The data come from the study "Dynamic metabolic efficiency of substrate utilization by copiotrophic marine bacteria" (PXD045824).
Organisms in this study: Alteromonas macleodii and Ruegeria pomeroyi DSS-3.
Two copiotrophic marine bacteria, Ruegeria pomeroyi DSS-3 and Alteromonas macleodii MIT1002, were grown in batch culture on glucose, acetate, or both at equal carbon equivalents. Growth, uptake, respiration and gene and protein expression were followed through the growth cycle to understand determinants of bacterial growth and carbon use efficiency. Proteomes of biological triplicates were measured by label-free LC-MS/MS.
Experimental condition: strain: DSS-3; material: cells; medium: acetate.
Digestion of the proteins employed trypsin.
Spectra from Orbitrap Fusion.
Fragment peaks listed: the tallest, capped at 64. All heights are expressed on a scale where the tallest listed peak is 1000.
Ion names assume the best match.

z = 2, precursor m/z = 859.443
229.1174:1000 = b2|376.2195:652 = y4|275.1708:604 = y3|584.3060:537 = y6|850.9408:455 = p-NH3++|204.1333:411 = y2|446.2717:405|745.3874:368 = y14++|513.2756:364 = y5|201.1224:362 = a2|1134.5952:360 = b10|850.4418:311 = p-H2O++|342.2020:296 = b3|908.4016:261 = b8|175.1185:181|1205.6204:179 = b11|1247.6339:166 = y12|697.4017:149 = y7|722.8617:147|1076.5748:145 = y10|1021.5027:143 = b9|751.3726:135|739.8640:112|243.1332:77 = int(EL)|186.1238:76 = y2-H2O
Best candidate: VELENGHEIIAHTAGK
Estimated probability: 99%
Other candidates: none found
Modified residues: none; Share of listed intensity explained: 88%; Cleavages seen: 11 of 15; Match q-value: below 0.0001; Protein match: Translation initiation factor IF-1 (infA, Q5LLF0); Residues: 24-39; Protein's organism: Ruegeria pomeroyi; Observed mass: 1716.871 Da; Residues whose order the peaks leave open: V1-E2, N5-G6, H7-E8, G15-K16